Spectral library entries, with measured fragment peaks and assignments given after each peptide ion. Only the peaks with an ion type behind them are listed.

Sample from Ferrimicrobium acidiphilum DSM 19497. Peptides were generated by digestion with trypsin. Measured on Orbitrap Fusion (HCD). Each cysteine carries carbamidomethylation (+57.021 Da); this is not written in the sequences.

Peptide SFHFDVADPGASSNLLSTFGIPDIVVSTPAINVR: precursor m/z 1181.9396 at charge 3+
213.087	3	internal DP
268.166	3	internal GIP
326.173	3	internal IPD
388.231	2	y3
425.238	4	internal PDIV
524.311	4	internal PDIVV
572.346	2	y5
669.406	14	y6
690.900	7	y13 2+
733.330	3	b6
753.427	2	y7-NH3
770.453	6	y7
773.357	9	b15 2+
804.370	4	b7
821.385	2	b16-NH3 2+
829.897	7	b16 2+
857.485	17	y8
873.417	2	b17 2+
873.922	3	b17 2+ 13C
914.931	4	b18-H2O 2+
919.399	16	b8
956.553	19	y9
988.473	5	b19-H2O 2+
1016.985	5	b20-H2O 2+
1017.480	9	b20-NH3 2+
1025.983	16	b20 2+
1055.625	13	y10
1073.527	6	b21-H2O 2+
1082.525	17	b21 2+
1144.511	5	b11
1168.702	3	y11
1313.212	2	y26 2+
1380.787	100	y13
1493.864	2	y14
1545.705	3	b15
1550.888	12	y15
1658.798	5	b16
1697.943	4	y16
1886.043	2	y18
Confidence: 99%

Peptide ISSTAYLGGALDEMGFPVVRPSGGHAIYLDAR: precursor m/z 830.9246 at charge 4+
201.123	6	b2
242.113	6	internal PSG
246.156	36	y2
270.146	3	b3-H2O
299.170	5	internal LGGA
347.155	11	internal SSTA
371.192	5	b4-H2O
442.231	4	b5-H2O
460.241	7	b5
569.983	9	y16 3+
605.294	12	b6-H2O
623.305	14	b6
637.327	4	y5
706.877	6	y13 2+
707.376	7	y13 2+ 13C
708.395	4	a7
718.383	5	b7-H2O
736.384	6	b7
750.418	5	y6
763.055	4	y21 3+
800.748	9	y22 3+
821.450	4	y7
843.429	11	y24 3+
854.468	100	y16 2+
862.437	44	y25 3+
900.133	16	y26 3+
900.463	42	y26 3+ 13C
921.464	4	b10
928.005	19	y17 2+
954.485	15	y27 3+
954.819	37	y27 3+ 13C
956.513	67	y18 2+
1022.029	33	y19 2+
1022.531	46	y19 2+ 13C
1078.038	6	y20-NH3 2+
1086.552	23	y20 2+
1144.067	36	y21 2+
1144.567	56	b23-H2O 2+
1200.611	17	y22 2+
1227.127	4	y23-H2O 2+
1227.604	10	y23-NH3 2+
1236.132	6	y23 2+
1264.649	4	y24 2+
1265.152	10	y24 2+ 13C
1293.147	23	y25 2+
Confidence: 99%

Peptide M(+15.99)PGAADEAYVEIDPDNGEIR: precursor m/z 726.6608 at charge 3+
229.118	10	internal VE
288.202	5	y2
340.149	4	internal EID-H2O
358.164	5	internal EID
392.182	3	y7-NH3 2+
400.699	28	y7 2+
458.210	9	y8 2+
588.310	11	y5
688.259	4	b7
703.335	5	y6
759.299	42	b8
800.391	100	y7
858.368	5	b9-CH4SO
904.352	6	b9-H2O
915.417	54	y8
922.362	53	b9
1021.429	20	b10
1028.498	27	y9
1139.538	5	y10-H2O
1150.475	26	b11
1157.539	21	y10
Confidence: 98%

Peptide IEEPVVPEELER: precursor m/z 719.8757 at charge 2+
169.133	4	internal PV-CO
175.119	2	y1
197.129	15	internal PV
215.139	12	a2
243.134	21	b2
259.093	4	internal EE
296.197	9	internal PVV
372.177	7	b3
386.697	5	y6 2+
436.227	3	y7 2+
534.291	14	y9 2+
546.287	2	y4
568.304	3	b5
667.362	3	b6
772.384	100	y6
871.452	25	y7
970.522	8	y8
1067.571	63	y9
1178.597	3	y10-H2O
1196.617	14	y10
1325.651	2	y11
Confidence: 99%